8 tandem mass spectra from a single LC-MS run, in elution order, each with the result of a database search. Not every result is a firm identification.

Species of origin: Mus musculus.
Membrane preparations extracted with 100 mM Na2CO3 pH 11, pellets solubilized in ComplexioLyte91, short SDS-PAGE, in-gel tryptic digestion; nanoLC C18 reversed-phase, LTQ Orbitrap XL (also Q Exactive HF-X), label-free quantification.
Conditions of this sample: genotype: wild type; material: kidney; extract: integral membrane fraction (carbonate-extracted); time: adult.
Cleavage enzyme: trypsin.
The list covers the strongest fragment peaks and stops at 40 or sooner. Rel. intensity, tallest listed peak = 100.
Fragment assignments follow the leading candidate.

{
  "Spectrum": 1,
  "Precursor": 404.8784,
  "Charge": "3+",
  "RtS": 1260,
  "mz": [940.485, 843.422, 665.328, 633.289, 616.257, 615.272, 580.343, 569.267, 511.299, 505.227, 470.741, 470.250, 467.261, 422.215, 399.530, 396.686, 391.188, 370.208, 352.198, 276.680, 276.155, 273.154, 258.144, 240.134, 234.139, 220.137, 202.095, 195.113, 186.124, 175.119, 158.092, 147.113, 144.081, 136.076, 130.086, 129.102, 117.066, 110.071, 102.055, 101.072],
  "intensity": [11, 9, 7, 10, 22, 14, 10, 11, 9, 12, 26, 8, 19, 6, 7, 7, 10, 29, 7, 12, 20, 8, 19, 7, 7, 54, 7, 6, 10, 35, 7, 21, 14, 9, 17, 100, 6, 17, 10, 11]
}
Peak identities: 129.102 = y1-18, 370.208 = b4, 470.741 = y8(2+), 616.257 = y5-17, 147.113 = y1, 276.155 = y2, 258.144 = y2-18, 467.261 = b5, 130.086 = y1-17, 615.272 = y5-18, 505.227 = y4, 940.485 = y8, 101.072 = imm(Q), 580.343 = b6, 186.124 = GK internal, 102.055 = imm(E), 391.188 = y3, 633.289 = y5, 843.422 = y7, 273.154 = b3, 665.328 = PPLQNN(+0.98) internal, 352.198 = b4-18, 195.113 = PP internal, 422.215 = y7(2+), 117.066 = a2
Possible peptides:
1. SGKPPLQNN(+0.98)EK (90%)
2. SGKPPLQN(+0.98)NEK (5%)
Too few site-determining ions to place the modification firmly.

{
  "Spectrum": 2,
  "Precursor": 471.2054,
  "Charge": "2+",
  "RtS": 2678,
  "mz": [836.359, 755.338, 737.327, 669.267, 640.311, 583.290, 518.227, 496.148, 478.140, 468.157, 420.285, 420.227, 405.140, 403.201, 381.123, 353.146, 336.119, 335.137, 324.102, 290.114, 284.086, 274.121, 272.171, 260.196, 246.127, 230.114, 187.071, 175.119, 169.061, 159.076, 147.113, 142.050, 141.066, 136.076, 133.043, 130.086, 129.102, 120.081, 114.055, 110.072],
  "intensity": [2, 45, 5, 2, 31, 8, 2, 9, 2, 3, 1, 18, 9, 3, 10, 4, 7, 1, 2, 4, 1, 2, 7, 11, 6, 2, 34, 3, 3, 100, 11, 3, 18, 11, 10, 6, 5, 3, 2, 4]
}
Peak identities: 159.076 = a2, 755.338 = y6, 187.071 = b2, 640.311 = y5, 420.227 = y3, 147.113 = y1, 260.196 = y2, 136.076 = imm(Y), 381.123 = GYC(+57.02) internal, 133.043 = imm(C(cam)), 496.148 = N(+0.98)GYC(+57.02) internal, 583.290 = y4, 336.119 = N(+0.98)GY internal, 130.086 = y1-17, 246.127 = C(+57.02)I-28 internal, 129.102 = y1-18, 403.201 = y3-17, 169.061 = b2-18, 324.102 = YC(+57.02) internal, 274.121 = C(+57.02)I internal, 284.086 = b3-18
Possible peptides:
1. DAN(+0.98)GYC(+57.02)IK (99%)

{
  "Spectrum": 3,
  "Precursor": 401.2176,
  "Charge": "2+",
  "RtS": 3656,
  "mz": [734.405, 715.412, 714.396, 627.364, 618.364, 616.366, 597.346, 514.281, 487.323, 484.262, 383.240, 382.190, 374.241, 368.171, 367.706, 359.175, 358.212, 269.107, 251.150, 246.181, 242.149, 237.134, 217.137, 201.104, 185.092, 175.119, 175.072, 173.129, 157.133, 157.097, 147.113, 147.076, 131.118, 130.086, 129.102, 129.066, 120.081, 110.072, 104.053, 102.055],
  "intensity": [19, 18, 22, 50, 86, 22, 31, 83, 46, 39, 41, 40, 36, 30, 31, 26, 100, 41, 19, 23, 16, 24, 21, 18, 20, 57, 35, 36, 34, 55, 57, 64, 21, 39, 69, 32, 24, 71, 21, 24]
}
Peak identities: 514.281 = y4, 110.072 = imm(H), 129.102 = y1-18, 147.076 = a2, 147.113 = y1, 627.364 = y5, 383.240 = y3, 382.190 = IMH internal, 130.086 = y1-17, 175.072 = b2, 246.181 = y2, 714.396 = y6, 104.053 = imm(M)
Possible peptides:
1. SSIMHVK (99%)

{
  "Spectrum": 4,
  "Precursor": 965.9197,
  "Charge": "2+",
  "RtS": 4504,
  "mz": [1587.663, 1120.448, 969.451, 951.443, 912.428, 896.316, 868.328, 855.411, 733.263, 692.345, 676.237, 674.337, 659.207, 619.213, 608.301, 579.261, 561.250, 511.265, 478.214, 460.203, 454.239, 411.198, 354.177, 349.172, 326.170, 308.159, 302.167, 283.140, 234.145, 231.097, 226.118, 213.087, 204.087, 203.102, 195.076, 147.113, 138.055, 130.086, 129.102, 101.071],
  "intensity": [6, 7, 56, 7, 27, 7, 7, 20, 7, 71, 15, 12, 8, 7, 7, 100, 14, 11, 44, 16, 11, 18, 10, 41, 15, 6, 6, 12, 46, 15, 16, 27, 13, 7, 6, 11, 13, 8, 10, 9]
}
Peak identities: 579.261 = y5, 692.345 = y6, 969.451 = y9, 234.145 = y2, 478.214 = y4, 349.172 = y3, 213.087 = b2-18, 912.428 = y8, 855.411 = y7, 411.198 = GPQQ internal, 460.203 = y4-18, 226.118 = PQ internal, 326.170 = b3-18, 231.097 = b2, 561.250 = y5-18, 283.140 = GPQ internal, 674.337 = y6-18, 147.113 = y1, 129.102 = y1-18, 354.177 = PQQ internal, 101.071 = imm(Q), 130.086 = y1-17, 951.443 = y9-18, 1120.448 = y10, 619.213 = PQQGC(+47.98)G internal, 608.301 = b6-18, 203.102 = a2, 1587.663 = y15
Possible peptides:
1. ETIGPQQGC(+47.98)GGYLTEDSK (90%)

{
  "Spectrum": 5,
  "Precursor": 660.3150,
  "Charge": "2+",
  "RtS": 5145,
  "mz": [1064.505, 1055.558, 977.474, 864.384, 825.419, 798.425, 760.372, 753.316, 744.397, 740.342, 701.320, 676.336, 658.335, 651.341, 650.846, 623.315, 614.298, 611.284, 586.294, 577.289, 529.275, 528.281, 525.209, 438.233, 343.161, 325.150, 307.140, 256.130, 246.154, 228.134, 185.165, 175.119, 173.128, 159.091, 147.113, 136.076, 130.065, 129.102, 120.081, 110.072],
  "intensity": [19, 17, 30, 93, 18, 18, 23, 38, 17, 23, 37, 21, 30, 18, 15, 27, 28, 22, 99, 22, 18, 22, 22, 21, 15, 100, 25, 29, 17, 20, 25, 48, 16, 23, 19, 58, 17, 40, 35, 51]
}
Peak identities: 325.150 = b3-18, 586.294 = y5, 864.384 = y7, 136.076 = imm(Y), 175.119 = y1, 701.320 = y6, 977.474 = y8, 256.130 = b2, 438.233 = b4-18, 228.134 = a2, 1064.505 = y9, 529.275 = y4, 343.161 = b3
Possible peptides:
1. (+27.99)-NLSIYDGPEQR (90%)

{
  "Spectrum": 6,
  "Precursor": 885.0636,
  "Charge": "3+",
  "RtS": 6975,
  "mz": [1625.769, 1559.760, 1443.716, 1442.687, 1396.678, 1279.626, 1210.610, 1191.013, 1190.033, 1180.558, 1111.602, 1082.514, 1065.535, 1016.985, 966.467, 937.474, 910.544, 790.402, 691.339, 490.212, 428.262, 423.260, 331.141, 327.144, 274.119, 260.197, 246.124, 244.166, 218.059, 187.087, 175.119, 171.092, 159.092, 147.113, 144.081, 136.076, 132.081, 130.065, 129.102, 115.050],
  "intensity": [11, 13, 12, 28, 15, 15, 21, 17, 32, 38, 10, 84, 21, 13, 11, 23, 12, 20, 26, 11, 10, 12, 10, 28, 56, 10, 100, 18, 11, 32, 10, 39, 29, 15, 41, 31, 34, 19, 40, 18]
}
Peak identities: 246.124 = a2, 1082.514 = y9, 274.119 = b2, 129.102 = y1-18, 1190.033 = y20(2+), 136.076 = imm(Y), 159.092 = imm(W), 1210.610 = y10, 147.113 = y1, 1396.678 = y11, 1559.760 = y12, 1016.985 = y17(2+), 423.260 = y3, 966.467 = y16(2+), 218.059 = GC(+57.02) internal, 260.197 = y2, 331.141 = b3
Possible peptides:
1. SWGC(+57.02)ETSGEVYWKPSSSWDYIK isolated at M+1 (99%)

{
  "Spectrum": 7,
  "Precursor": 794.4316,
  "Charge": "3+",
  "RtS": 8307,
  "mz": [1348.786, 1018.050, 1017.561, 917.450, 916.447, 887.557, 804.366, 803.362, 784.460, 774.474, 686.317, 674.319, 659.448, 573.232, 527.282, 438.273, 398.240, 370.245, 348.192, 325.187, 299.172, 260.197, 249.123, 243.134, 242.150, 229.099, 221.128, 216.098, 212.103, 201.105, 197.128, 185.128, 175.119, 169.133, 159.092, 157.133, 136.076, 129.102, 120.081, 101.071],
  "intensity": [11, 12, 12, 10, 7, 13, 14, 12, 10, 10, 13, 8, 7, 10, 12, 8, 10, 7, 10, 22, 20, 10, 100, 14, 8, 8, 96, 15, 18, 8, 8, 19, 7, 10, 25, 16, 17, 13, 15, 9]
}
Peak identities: 249.123 = b2, 221.128 = a2, 299.172 = NAI internal, 185.128 = AI internal, 136.076 = imm(Y), 157.133 = AI-28 internal, 120.081 = imm(F), 887.557 = y7, 686.317 = PMTENI internal, 1017.561 = y17(2+), 1348.786 = y11, 348.192 = b3, 774.474 = y6, 169.133 = VP-28 internal, 260.197 = y2, 573.232 = PMTEN internal, 201.105 = PM-28 internal, 229.099 = PM internal, 197.128 = VP internal, 659.448 = y5
Possible peptides:
1. TFVPMTENIYNAIIDK(+57.02)TLKL (35%)
2. anything else (65%)

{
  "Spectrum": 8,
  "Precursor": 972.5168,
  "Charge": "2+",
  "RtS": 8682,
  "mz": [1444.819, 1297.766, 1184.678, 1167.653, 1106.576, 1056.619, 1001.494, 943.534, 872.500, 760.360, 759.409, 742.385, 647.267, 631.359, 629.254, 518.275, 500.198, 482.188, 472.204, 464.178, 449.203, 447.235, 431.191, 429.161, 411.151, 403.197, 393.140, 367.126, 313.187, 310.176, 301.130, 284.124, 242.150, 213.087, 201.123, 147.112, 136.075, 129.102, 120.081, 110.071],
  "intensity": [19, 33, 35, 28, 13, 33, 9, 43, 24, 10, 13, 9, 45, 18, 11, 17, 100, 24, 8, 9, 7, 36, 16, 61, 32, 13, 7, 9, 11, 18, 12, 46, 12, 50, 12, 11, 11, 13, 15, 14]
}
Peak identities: 500.198 = b5, 429.161 = b4, 213.087 = PD internal, 284.124 = PDA internal, 647.267 = b6, 943.534 = y8, 447.235 = y3, 1184.678 = y10, 1297.766 = y11, 1056.619 = y9, 411.151 = b4-18, 1167.653 = y10-17, 482.188 = b5-18, 872.500 = y7, 1444.819 = y12, 631.359 = y5, 310.176 = y2, 518.275 = y4, 431.191 = PDAF internal, 120.081 = imm(F), 110.071 = imm(H), 129.102 = y1-18, 759.409 = y6, 301.130 = HY internal, 242.150 = IQ internal, 136.075 = imm(Y), 313.187 = QLA internal, 629.254 = b6-18, 147.112 = y1, 742.385 = y6-17, 1001.494 = b9, 472.204 = a5
Possible peptides:
1. (+27.99)-TSPDAFIQLALQLAHYK (85%)
2. anything else (15%)